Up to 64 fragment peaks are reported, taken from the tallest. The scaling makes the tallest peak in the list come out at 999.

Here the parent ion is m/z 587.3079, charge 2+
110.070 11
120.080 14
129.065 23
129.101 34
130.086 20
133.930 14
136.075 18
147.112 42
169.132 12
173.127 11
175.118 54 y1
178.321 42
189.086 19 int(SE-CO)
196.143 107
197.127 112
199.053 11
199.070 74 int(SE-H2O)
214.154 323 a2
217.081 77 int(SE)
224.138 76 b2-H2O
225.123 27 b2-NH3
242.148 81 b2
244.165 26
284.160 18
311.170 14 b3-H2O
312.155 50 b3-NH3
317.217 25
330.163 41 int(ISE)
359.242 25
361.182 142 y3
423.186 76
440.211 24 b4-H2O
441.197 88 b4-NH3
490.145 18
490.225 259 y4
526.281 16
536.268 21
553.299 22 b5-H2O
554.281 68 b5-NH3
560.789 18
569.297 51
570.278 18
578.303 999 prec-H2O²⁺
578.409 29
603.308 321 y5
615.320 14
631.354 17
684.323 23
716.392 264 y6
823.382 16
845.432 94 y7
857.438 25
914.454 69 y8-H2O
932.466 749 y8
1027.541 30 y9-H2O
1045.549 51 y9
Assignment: QISELLEGER, confident
Molecular formula: C49H84N14O19
Intensity explained: 82%
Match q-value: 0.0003
Neutral mass: 1172.601 Da
Order not shown by the fragments: G8-E9

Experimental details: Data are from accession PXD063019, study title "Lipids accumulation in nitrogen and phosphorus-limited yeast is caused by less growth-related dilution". The study covers Yarrowia lipolytica and Rhodotorula toruloides. Sample conditions: strain: IFO0880; material: cells; method: label-free data-dependent acquisition, Orbitrap Fusion Lumos. Proteolysis was carried out with trypsin. Fragmentation = HCD.